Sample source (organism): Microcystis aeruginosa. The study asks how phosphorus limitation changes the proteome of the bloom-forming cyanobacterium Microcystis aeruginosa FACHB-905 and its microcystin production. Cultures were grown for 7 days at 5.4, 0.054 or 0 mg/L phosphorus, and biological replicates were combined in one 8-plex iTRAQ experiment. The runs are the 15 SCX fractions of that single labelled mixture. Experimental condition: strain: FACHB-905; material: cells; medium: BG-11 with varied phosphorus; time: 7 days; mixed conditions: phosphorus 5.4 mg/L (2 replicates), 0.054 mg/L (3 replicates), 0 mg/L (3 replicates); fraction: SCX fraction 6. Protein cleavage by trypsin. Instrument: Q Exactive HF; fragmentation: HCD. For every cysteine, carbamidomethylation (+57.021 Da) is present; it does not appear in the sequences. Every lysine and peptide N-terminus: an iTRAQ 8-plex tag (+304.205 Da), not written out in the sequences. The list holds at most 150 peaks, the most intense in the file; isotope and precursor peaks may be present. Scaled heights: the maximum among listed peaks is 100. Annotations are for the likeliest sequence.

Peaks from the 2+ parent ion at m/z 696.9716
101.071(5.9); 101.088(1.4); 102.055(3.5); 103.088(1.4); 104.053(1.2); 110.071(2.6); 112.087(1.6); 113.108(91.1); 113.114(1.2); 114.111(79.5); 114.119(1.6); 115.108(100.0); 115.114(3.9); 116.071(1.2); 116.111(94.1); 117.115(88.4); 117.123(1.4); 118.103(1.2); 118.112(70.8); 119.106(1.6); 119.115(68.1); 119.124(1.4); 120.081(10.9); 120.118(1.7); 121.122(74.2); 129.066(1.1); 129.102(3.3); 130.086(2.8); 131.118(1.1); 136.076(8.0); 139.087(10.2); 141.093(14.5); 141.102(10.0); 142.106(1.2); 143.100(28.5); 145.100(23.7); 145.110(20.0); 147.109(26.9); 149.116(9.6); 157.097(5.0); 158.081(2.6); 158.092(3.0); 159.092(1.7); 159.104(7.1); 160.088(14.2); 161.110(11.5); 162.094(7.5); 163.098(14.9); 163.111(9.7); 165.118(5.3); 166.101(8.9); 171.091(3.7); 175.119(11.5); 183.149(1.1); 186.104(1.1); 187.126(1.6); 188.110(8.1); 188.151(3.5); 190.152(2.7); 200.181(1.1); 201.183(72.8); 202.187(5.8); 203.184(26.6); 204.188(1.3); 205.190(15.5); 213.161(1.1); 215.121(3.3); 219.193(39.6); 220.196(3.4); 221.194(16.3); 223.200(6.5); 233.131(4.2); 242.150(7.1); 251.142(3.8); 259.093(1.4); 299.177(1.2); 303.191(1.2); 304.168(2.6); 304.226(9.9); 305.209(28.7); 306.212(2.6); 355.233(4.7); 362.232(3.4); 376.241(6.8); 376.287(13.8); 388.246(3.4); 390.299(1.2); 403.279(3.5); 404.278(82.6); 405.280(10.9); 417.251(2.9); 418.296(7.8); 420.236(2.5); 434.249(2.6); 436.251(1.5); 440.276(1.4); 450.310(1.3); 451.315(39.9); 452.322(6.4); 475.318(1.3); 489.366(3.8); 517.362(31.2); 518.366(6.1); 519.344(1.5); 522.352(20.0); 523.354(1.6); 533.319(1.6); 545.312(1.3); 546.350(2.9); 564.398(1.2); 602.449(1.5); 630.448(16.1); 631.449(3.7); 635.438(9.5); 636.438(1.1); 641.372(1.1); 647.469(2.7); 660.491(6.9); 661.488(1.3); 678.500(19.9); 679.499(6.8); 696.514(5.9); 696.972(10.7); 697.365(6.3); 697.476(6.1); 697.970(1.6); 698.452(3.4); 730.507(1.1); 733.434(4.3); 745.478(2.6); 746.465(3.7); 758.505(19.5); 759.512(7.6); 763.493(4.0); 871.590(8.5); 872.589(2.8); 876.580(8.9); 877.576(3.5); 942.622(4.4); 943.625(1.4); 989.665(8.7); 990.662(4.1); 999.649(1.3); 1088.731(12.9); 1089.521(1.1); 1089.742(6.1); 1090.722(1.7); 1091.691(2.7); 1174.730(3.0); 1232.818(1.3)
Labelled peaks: 115.108 [tag reporter]; 116.111 [tag reporter]; 113.108 [tag reporter]; 117.115 [tag reporter]; 404.278 [b1]; 114.111 [tag reporter]; 121.122 [tag reporter]; 118.112 [tag reporter]; 119.115 [tag reporter]; 451.315 [y1]; 517.362 [b2]; 305.209 [cleaved tag]; 522.352 [y2]; 758.505 [b4]; 630.448 [b3]; 376.287 [a1]; 405.280 [b1 13C]; 696.972 [precursor++]; 635.438 [y3]; 876.580 [y5]; 989.665 [y6]; 871.590 [b5]; 759.512 [b4 13C]; 452.322 [y1 13C]; 697.476 [precursor++ 13C]; 518.366 [b2 13C]; 101.071 [Imm-Q]; 355.233 [internal-ILQ]; 942.622 [b6]; 990.662 [y6 13C]; 763.493 [y4]; 115.114 [tag reporter]; 489.366 [a2]; 631.449 [b3 13C]; 746.465 [y4-NH3]; 872.589 [b5 13C]; 306.212 [cleaved tag 13C]; 120.118 [tag reporter]; 523.354 [y2 13C]; 119.106 [tag reporter]; 114.119 [tag reporter]; 602.449 [a3]; 943.625 [b6 13C]; 118.103 [tag reporter]; 113.114 [tag reporter]; 730.507 [a4]; 636.438 [y3 13C]
Possible peptides:
1. VILQIAK 0.99
Calculated mass: 1391.9325 Da | Share of listed intensity explained: 61% | Protein match: Phenolphthiocerol/phthiocerol polyketide synthase subunit E (mcyG, B0JPW1) | Position in protein: 73-79 | Species: Microcystis aeruginosa | Observed mass: 1391.929 Da